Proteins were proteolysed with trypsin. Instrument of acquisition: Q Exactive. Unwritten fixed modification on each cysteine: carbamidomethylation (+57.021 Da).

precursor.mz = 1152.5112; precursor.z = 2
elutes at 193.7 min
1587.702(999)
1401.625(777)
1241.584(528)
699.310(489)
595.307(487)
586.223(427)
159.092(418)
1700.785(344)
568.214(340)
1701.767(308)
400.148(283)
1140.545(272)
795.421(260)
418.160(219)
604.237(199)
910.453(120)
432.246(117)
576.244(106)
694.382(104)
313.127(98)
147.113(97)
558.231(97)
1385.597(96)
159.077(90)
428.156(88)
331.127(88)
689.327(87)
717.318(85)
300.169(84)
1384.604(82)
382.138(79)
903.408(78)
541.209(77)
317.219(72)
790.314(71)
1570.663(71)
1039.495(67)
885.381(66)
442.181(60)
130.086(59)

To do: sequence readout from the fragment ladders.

The precursor's neutral mass is 2303.008 Da, given m/z 1152.5112 and charge 2+.

y ions read from the C-terminal end; the starting point is water plus a proton (19.018):
y1 147.113: +128.095 = K
y3 317.219: +170.106 = tentatively A + V, or G + L/I, order unknown
y4 432.246: +115.027 = D
y5 595.307: +163.061 = Y
y6 694.382: +99.075 = V
y7 795.421: +101.039 = T
y8 910.453: +115.032 = D
y9 1039.495: +129.042 = E
y10 1140.545: +101.050 = T
y11 1241.584: +101.039 = T
y12 1401.625: +160.041 = C(+57.02)
y13 1587.702: +186.077 = W
y14 1700.785: +113.083 = L/I
From the final y ion to the full peptide (MH+): 603.23 = an unread stretch

Reading the b ions from the N-terminus, with a proton (1.007) as the start:
b2 159.077: +158.070 = tentatively A + S, or G + T, order unknown
b4 331.127: +172.050 = tentatively D + G, order unknown
b5 418.160: +87.033 = S
b6 604.237: +186.077 = W
b7 717.318: +113.081 = L/I
b8 903.408: +186.090 = W

Putting the steps together: <158.070><172.050>SWLWCTTEDTVYD<170.106>K. This is not a full sequence. Leu and Ile weigh the same, so both are written L.

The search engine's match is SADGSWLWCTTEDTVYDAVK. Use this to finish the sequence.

158.070: SA, 158.069 by calculation
172.050: DG, 172.048 by calculation
170.106: AV, 170.106 by calculation
The whole peptide comes to 2303.005 Da, against 2303.008 measured.

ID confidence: confident
Peak labels: y1-NH3 at 130.086, y1 at 147.113, b2 at 159.077, immonium W at 159.092, internal WL at 300.169, y3 at 317.219, b4 at 331.127, b5-H2O at 400.148, b5 at 418.160, y4 at 432.246, a6 at 576.244, b6-H2O at 586.223, y5 at 595.307, b6 at 604.237, a7 at 689.327, y6 at 694.382, b7-H2O at 699.310, b7 at 717.318, y7 at 795.421, b8-H2O at 885.381, b8 at 903.408, y8 at 910.453, y9 at 1039.495, y10 at 1140.545, y11 at 1241.584, y12-NH3 at 1384.604, y12-NH3 isotope at 1385.597, y12 at 1401.625, y13-NH3 at 1570.663, y13 at 1587.702, y14 at 1700.785